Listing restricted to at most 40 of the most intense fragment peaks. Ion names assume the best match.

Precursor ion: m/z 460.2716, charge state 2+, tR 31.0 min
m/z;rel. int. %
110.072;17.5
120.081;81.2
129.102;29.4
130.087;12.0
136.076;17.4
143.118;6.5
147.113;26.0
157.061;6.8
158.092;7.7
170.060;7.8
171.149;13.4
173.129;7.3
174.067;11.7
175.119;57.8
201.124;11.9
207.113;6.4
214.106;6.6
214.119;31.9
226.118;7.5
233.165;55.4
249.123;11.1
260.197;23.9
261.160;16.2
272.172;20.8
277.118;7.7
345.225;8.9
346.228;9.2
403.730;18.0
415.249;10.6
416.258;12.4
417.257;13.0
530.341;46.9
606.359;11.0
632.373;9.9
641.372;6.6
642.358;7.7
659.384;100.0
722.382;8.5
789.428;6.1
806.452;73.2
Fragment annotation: {"147.113": "y1 +K", "806.452": "y6", "403.730": "y6++", "261.160": "b2 +IF", "417.257": "b3 +R", "530.341": "b4 +I", "659.384": "b5 +E", "129.102": "y1-H2O", "130.087": "y1-NH3", "789.428": "y6-NH3", "641.372": "b5-H2O", "642.358": "b5-NH3", "233.165": "a2", "120.081": "imm. F"}
Potential peptides:
- IFRIENK | tentative, 45%
- LFRLENK | tentative, 45%
- IFELNKR | speculative, 5%
Measured neutral mass: 918.529 Da

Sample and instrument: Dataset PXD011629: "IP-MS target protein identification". Sample details: material: SDS-PAGE gel band of immunoprecipitate; treatment: immunoprecipitation with monoclonal antibody; extract: antibody pull-down, in-gel digest. Proteins were proteolysed with trypsin. Fragmented by HCD.